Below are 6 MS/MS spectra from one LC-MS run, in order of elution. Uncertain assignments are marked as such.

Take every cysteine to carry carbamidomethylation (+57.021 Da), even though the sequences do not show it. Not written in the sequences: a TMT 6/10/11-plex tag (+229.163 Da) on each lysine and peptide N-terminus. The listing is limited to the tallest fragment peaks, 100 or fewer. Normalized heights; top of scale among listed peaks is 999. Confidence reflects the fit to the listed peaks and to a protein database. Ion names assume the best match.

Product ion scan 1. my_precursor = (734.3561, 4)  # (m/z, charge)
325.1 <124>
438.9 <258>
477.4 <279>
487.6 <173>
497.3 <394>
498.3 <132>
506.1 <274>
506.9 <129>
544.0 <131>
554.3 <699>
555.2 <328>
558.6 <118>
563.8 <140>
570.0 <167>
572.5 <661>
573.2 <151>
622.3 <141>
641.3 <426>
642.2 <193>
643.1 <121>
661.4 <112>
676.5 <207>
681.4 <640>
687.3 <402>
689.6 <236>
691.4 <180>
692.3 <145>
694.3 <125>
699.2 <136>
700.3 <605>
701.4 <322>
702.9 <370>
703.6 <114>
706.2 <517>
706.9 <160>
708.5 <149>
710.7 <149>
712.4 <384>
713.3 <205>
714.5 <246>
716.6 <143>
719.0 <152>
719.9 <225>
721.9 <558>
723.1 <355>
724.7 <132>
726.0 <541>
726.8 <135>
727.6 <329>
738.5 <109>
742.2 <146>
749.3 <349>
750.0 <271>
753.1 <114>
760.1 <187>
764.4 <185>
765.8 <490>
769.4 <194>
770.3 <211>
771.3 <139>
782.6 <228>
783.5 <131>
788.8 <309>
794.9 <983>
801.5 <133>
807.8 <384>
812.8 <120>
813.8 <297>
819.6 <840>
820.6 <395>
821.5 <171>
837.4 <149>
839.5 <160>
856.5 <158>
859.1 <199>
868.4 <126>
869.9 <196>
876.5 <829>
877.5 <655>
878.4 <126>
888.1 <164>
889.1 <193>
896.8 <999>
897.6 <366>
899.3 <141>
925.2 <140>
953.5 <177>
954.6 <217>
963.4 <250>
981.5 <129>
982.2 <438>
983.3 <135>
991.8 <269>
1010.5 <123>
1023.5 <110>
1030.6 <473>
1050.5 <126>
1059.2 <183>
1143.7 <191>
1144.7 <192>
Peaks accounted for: 497.3 = y5, 554.3 = y6 +G, 641.3 = y7 +S, 712.4 = y8 +A, 769.4 = y9 +G, 856.5 = y10 +S, 953.5 = y11 +P, 1010.5 = y12 +G, 896.8 = y20^2, 925.2 = y21^2 +G, 981.5 = y22^2 +P[Oxidation], 691.4 = b5, 819.6 = b6 +Q, 876.5 = b7 +G, 1143.7 = b10 +PP[Oxidation]G, 498.3 = y5 isotope, 555.2 = y6 isotope, 642.2 = y7 isotope, 713.3 = y8 isotope, 820.6 = b6 isotope
Interpretation: GFSGLQGPP[Oxidation]GPP[Oxidation]GSP[Oxidation]GEQGPSGASGPAGPR
Match probability: 0.35

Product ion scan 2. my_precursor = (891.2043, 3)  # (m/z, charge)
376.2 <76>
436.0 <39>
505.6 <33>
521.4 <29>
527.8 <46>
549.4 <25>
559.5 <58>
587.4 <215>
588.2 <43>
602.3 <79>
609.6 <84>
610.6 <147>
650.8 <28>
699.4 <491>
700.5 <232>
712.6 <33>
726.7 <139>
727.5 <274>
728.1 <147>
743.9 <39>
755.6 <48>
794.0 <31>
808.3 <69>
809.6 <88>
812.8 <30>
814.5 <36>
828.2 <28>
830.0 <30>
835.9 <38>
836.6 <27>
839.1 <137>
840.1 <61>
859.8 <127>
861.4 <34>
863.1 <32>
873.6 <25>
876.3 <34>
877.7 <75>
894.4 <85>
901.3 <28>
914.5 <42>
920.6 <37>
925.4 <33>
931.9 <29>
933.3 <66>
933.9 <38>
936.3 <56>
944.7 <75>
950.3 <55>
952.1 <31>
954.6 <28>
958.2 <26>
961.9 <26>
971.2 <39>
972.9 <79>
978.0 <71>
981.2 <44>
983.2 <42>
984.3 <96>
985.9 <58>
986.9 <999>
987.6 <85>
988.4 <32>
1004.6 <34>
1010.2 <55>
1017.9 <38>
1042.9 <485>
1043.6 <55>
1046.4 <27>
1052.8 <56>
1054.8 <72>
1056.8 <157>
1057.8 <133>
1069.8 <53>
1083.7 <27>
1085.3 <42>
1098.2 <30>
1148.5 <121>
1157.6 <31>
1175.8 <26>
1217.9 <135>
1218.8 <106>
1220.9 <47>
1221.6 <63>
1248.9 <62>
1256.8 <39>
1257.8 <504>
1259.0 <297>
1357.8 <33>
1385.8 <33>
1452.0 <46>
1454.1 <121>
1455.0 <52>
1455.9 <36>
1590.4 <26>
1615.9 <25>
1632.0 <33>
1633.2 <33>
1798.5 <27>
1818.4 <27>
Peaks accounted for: 505.6 = y2 +EK, 699.4 = y4 +PP, 1056.8 = y5 +K, 610.6 = y6^2 +Y, 1454.1 = y8 +PH, 727.5 = y8^2, 901.3 = y11^2 +LAY, 1042.9 = y13^2 +PW, 587.4 = b1 +K, 1054.8 = b5, 1217.9 = b6 +Y, 609.6 = b6^2, 1452.0 = b8 +PH, 726.7 = b8^2, 986.9 = b10^2 +YK, 1083.7 = b12^2 +PP, 1148.5 = b13^2 +E, 559.5 = a1, 588.2 = b1 isotope, 700.5 = y4 isotope, 1057.8 = y5 isotope, 1218.8 = b6 isotope, 1455.0 = y8 isotope
Interpretation: KPWLAYPHYKPPEK picked at isotope +1
Match probability: 0.99
Monoisotopic mass: 2669.5869 Da
Bonds covered: 9 of 13
Protein's organism: Homo sapiens

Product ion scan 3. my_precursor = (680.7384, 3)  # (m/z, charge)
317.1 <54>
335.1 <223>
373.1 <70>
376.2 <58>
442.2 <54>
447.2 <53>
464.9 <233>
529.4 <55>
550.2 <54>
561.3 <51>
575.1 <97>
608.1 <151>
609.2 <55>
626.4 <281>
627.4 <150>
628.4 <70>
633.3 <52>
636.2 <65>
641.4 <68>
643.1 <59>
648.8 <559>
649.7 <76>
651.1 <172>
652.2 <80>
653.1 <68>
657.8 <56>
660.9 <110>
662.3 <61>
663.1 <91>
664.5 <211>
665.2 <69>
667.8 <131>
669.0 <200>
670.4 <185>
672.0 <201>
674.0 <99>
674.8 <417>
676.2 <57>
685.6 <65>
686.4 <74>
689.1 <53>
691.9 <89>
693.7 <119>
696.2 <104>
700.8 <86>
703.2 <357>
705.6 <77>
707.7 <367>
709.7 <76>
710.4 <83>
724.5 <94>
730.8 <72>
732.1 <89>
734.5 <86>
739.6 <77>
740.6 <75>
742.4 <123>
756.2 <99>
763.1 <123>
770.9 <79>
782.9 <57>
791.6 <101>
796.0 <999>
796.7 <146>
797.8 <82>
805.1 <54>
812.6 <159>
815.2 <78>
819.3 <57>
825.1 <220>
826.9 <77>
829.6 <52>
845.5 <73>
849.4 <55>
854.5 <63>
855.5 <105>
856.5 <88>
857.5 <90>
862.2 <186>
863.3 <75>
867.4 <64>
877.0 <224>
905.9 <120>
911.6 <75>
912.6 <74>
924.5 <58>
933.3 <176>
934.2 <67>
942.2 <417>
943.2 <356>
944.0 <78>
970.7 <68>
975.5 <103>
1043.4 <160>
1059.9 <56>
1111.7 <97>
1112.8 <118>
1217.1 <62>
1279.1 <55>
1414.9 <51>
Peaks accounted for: 529.4 = y5, 626.4 = y6 +P, 739.6 = y7 +I, 1111.7 = y10 +PFQ, 734.5 = y13^2 +ISR, 763.1 = y14^2 +G, 812.6 = y15^2 +V, 862.2 = y16^2 +V, 575.1 = y16^3, 317.1 = b1 +S, 685.6 = b5, 464.9 = b7^2 +SR, 651.1 = b10^2 +PFQ, 707.7 = b11^2 +I, 756.2 = b12^2 +P, 877.0 = b15^2 +PGS, 933.3 = b16^2 +L, 669.0 = y12-H2O^2, 911.6 = b7-NH3, 674.8 = precursor-H2O^3, 627.4 = y6 isotope
Interpretation: SVVGISRPFQIPPGSLR picked at isotope +1
Match probability: 0.99
Monoisotopic mass: 2038.1890 Da
Bonds covered: 11 of 16
Protein's organism: Homo sapiens

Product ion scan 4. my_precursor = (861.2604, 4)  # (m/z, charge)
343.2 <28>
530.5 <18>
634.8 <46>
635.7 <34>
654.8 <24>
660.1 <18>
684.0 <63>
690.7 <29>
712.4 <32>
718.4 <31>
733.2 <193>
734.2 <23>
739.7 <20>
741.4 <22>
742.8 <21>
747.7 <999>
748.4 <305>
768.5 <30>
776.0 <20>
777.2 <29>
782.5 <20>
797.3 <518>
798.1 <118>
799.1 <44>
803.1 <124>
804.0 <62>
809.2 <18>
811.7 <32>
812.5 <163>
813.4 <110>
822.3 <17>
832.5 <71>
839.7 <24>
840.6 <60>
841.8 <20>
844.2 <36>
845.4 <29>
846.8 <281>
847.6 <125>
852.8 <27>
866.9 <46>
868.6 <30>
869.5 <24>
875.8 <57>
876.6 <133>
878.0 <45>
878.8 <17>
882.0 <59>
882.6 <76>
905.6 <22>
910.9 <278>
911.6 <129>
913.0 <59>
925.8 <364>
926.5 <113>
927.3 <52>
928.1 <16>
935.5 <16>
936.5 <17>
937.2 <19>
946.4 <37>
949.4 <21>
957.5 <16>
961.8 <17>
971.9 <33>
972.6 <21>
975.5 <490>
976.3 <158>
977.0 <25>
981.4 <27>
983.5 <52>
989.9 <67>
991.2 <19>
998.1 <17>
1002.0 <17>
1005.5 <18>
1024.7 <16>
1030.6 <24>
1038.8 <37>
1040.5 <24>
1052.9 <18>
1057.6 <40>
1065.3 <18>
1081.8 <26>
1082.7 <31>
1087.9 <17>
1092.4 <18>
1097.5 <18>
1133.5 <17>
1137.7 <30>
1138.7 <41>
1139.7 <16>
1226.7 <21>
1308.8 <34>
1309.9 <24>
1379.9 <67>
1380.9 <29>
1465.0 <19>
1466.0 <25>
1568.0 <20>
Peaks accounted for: 747.7 = y11^2, 797.3 = y12^2 +V, 846.8 = y13^2 +V, 946.4 = y16^2 +AGA, 989.9 = y17^2 +S, 812.5 = b8, 1081.8 = b11 +P[Oxidation]GV, 1138.7 = b12 +G, 1308.8 = b14 +GL, 733.2 = b16^2 +GV, 840.6 = b19^2 +SAG, 925.8 = b21^2 +AV, 975.5 = b22^2 +V, 803.1 = b18-H2O^2, 910.9 = y26^3 or y15^2, 813.4 = b8 isotope, 1139.7 = b12 isotope, 1309.9 = b14 isotope
Interpretation: AGAGLGGVP[Oxidation]GVGGLGVSAGAVVPQPGAGVKPGK
Match probability: 0.70

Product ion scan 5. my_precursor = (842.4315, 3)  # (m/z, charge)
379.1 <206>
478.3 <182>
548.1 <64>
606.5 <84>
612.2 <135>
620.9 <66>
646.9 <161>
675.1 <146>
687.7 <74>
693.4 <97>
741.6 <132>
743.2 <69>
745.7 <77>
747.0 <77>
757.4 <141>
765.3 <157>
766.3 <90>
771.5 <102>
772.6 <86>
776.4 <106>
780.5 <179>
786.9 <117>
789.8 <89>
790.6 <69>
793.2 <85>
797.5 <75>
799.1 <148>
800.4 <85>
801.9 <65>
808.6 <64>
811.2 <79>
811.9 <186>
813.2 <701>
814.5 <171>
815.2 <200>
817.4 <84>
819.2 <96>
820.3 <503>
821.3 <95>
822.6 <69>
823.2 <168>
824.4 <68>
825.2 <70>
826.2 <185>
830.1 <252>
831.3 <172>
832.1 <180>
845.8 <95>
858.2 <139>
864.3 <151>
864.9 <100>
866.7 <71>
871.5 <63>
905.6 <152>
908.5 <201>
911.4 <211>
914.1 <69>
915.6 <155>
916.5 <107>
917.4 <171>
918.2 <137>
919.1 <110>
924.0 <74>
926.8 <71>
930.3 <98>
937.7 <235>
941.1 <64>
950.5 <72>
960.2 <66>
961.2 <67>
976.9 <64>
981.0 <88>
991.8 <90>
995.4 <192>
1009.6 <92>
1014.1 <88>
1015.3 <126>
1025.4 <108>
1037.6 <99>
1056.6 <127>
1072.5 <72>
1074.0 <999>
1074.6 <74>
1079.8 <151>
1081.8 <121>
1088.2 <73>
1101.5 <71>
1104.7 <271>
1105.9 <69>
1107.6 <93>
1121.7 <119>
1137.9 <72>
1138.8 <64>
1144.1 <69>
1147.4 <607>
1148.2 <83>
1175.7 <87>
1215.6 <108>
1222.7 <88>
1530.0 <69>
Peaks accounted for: 379.1 = y3 +FGR, 478.3 = y4 +V, 606.5 = y5 +Q, 693.4 = y6 +S, 780.5 = y7 +S, 908.5 = y8 +Q, 995.4 = y9 +S, 1215.6 = y11 +GY, 924.0 = y18^2, 1121.7 = b9, 1222.7 = b10 +T, 960.2 = b17^2, 1074.0 = b19^2 +QV, 1147.4 = b20^2 +F, 1175.7 = b21^2 +G, 871.5 = y17-H2O^2, 765.3 = b5 or b13^2
Interpretation: LSFTSVGSITSGYSQSSQVFGR picked at isotope +1
Match probability: 0.90
Monoisotopic mass: 2523.2808 Da
Bonds covered: 13 of 21
Protein's organism: Homo sapiens

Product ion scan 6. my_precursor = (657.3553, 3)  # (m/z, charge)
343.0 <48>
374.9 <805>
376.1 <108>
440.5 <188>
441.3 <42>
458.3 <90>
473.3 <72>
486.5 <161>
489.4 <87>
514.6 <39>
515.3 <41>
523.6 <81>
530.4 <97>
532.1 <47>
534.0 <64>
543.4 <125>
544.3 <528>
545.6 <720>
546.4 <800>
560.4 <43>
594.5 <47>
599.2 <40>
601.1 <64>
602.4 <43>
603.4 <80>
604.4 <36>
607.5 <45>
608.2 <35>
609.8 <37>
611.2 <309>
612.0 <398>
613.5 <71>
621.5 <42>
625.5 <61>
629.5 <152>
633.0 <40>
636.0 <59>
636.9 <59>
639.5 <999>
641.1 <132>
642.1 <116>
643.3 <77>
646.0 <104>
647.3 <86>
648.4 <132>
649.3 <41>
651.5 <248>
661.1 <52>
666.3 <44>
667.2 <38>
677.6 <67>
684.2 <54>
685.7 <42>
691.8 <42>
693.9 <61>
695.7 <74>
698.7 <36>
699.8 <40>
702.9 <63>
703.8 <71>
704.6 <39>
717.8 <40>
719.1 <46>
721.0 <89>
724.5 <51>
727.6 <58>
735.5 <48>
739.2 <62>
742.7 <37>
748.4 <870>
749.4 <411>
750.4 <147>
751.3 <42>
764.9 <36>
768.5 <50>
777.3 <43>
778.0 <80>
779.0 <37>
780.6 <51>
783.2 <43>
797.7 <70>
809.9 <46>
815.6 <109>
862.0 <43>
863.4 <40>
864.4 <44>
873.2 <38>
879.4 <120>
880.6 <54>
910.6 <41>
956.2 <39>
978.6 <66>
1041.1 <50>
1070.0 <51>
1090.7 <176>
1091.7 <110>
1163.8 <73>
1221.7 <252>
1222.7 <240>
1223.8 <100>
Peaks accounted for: 748.4 = y4, 374.9 = y4^2, 879.4 = y5 +M, 440.5 = y5^2, 603.4 = b4, 863.4 = b6 +FL, 489.4 = b7^2 +N, 1090.7 = b8 +L, 545.6 = b8^2, 1221.7 = b9 +M, 611.2 = b9^2, 604.4 = b4 isotope, 749.4 = y4 isotope, 880.6 = y5 isotope, 1091.7 = b8 isotope, 1222.7 = b9 isotope
Interpretation: VGGCFLNLMPQM[Oxidation]K picked at isotope +1
Match probability: 0.90
Could also be: VGGCFLN[Deamidated]LMPQM[Oxidation]K [0.10]
The 1 Da shift has two readings: isotope or deamidation.
Monoisotopic mass: 1968.0401 Da
Bonds covered: 5 of 12
Protein's organism: Homo sapiens

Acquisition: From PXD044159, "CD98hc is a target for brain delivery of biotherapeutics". Origin (species): Homo sapiens. The digestion used trypsin. The measurements used Orbitrap Fusion as the mass spectrometer and CID for fragmentation. Low-resolution MS/MS; allow 0.5 m/z on fragment masses.